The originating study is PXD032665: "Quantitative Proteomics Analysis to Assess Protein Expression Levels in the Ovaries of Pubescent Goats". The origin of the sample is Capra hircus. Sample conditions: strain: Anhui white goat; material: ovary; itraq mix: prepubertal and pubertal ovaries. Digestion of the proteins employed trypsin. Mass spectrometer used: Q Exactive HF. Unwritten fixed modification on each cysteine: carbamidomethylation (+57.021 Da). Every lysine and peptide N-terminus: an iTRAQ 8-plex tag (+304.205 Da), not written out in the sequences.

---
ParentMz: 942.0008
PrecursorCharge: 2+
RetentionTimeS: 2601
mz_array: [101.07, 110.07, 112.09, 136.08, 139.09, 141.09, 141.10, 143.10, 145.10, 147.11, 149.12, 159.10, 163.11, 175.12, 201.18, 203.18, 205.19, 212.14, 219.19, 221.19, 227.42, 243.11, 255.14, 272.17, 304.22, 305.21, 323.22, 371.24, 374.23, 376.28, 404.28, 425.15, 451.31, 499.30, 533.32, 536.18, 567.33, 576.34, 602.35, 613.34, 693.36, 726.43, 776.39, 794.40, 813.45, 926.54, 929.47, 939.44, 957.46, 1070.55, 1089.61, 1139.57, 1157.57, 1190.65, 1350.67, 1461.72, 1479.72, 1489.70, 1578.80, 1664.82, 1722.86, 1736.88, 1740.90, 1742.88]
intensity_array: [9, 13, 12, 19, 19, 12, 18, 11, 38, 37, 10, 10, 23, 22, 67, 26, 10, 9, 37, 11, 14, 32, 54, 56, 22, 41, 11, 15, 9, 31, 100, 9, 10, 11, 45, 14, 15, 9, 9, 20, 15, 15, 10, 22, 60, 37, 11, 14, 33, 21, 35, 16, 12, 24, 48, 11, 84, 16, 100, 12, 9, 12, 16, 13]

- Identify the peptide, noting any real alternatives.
  - VECTYISINQVPR | high, 99%

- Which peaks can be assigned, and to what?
  imm. Q = 101.07, imm. R-NH3 = 112.09, imm. Y = 136.08, y1+ = 175.12, internal-NQ = 243.11, y2-NH3+ = 255.14, y2+ = 272.17, y3+ = 371.24, a1+ = 376.28, b1+ = 404.28, internal-CTY = 425.15, y4+ = 499.30, b2+ = 533.32, y5+ = 613.34, b3+ = 693.36, y6+ = 726.43, b4-H2O+ = 776.39, b4+ = 794.40, y7+ = 813.45, y8+ = 926.54, a5+ = 929.47, b5-H2O+ = 939.44, b5+ = 957.46, b6+ = 1070.55, y9+ = 1089.61, b7-H2O+ = 1139.57, b7+ = 1157.57, y10+ = 1190.65, y11+ = 1350.67, y12-H2O+ = 1461.72, y12+ = 1479.72